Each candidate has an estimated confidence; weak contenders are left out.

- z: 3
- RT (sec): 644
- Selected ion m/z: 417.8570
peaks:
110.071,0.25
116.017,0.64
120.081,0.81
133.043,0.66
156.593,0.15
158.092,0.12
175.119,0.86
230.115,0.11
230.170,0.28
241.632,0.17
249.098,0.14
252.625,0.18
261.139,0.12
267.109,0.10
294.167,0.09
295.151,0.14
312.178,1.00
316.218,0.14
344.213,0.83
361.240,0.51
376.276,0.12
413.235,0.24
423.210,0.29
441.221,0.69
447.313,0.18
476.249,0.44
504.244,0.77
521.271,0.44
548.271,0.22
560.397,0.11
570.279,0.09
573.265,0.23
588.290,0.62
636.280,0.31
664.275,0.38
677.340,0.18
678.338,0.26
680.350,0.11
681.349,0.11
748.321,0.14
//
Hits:
1) [TMT6plex]-NC[Carbamidomethyl]C[Carbamidomethyl]FEHR, probability 99%
Elemental formula: C48[13C]4H79N16[15N]O15S2; Calculated monoisotopic mass: 1250.5488 Da; Mass error: +0.3 ppm; Backbone bonds with an ion: 6 of 6; Organism: Homo sapiens; Neutral mass: 1250.549 Da; Residues whose order the peaks leave open: none
Peak annotations: 110.071 (H immonium) | 120.081 (F immonium) | 133.043 (C(cam) immonium) | 156.593 (y2++) | 158.092 (y1-NH3+) | 175.119 (y1+) | 230.170 (whole tag) | 249.098 (int EH-H2O) | 267.109 (int EH) | 294.167 (y2-H2O+) | 295.151 (y2-NH3+) | 312.178 (y2+) | 316.218 (a1+) | 344.213 (b1+) | 423.210 (y3-H2O+) | 441.221 (y3+) | 476.249 (a2+) | 504.244 (b2+) | 570.279 (y4-H2O+) | 588.290 (y4+) | 636.280 (a3+) | 664.275 (b3+) | 748.321 (y5+)

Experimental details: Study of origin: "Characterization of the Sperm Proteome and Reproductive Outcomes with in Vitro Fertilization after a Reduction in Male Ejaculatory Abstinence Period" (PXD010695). The sample under study is from Homo sapiens. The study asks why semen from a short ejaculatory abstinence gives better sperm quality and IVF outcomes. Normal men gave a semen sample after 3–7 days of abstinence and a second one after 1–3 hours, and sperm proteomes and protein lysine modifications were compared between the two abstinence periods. Conditions of this sample: material: sperm from semen; clinical group: normal. The peptides result from digestion with trypsin. The mass spectrometer used was Orbitrap Fusion, with HCD as the fragmentation method.